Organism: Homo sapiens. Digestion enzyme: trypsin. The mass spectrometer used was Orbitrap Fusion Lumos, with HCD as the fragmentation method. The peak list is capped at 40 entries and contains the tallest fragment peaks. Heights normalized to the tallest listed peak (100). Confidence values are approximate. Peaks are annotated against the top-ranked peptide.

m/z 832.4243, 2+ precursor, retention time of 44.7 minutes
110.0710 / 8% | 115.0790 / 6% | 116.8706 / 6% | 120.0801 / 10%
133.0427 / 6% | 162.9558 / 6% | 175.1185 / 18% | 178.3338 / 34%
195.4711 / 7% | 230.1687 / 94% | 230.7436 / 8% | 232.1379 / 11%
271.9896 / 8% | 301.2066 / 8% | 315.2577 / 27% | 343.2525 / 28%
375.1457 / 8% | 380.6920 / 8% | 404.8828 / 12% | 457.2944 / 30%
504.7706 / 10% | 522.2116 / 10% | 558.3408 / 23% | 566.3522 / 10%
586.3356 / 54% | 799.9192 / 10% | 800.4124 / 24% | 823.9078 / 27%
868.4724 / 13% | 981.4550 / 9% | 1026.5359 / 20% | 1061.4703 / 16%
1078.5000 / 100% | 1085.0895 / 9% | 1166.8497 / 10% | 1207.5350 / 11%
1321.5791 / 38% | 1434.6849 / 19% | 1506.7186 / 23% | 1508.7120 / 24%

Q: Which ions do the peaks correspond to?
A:
ion	m/z
y1	175.1185
y2	232.1379
y9	981.4550
y10	1078.5000
y11	1207.5350
y12	1321.5791
b1	343.2525
b2	457.2944
b3	586.3356
b6	868.4724
b8	1026.5359
y3-17	375.1457
y4-17	522.2116
y10-17	1061.4703
a1	315.2577
a3	558.3408
precursor-17^2	823.9078
imm. F	120.0801
imm. C(cam)	133.0427
whole tag	230.1687

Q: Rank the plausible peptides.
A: [TMT6plex]-INEPGQSAVFC[Carbamidomethyl]GR (confidence 0.99)